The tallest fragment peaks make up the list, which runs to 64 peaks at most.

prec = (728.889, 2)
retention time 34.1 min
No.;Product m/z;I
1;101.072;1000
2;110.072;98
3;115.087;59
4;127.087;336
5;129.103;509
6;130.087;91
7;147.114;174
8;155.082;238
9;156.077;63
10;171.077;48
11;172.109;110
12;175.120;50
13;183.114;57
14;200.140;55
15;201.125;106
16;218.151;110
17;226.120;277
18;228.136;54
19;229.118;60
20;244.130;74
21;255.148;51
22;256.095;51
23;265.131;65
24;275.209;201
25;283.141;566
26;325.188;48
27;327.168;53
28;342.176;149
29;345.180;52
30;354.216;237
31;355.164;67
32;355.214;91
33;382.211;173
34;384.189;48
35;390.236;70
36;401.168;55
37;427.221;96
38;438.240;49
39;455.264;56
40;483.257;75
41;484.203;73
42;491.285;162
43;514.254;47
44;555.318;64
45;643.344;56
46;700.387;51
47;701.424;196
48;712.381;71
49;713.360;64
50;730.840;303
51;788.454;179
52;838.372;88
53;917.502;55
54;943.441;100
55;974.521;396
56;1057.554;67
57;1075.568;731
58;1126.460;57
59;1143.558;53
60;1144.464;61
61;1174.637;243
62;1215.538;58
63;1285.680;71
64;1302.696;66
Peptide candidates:
#1 GPQVTGESPITDKK: almost certain
Mods: none | Share of listed intensity explained: 77% | Cleavages seen: 11 of 13 | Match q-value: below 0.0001 | Precursor neutral mass: 1455.763 Da | Stretches of unproven order: G1-P2, P9-I10
Fragment assignments: imm. Q at 101.072 | a2 at 127.087 | y1-H2O at 129.103 | y1-NH3 at 130.087 | y1 at 147.114 | b2 at 155.082 | internal-VT-H2O at 183.114 | internal-QV-CO at 200.140 | internal-VT at 201.125 | internal-PQ at 226.120 | internal-QV at 228.136 | internal-DK at 244.130 | a3 at 255.148 | b3-H2O at 265.131 | y2 at 275.209 | b3 at 283.141 | internal-PQV at 325.188 | internal-TDK-H2O at 327.168 | internal-TDK at 345.180 | a4 at 354.216 | b4 at 382.211 | y3 at 390.236 | internal-ESPI at 427.221 | a5 at 455.264 | b5 at 483.257 | y4 at 491.285 | internal-PITDK at 555.318 | y12-NH3^2 at 643.344 | y6 at 701.424 | y7 at 788.454 | y8 at 917.502 | y9 at 974.521 | y10-H2O at 1057.554 | y10 at 1075.568 | y11 at 1174.637 | y12-NH3 at 1285.680 | y12 at 1302.696

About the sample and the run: Biological source: Candida albicans. Conditions of this sample: material: isolated mitochondria; extract: FASP trypsin digest. Digestion enzyme: trypsin. Acquired on LTQ Orbitrap Elite with HCD.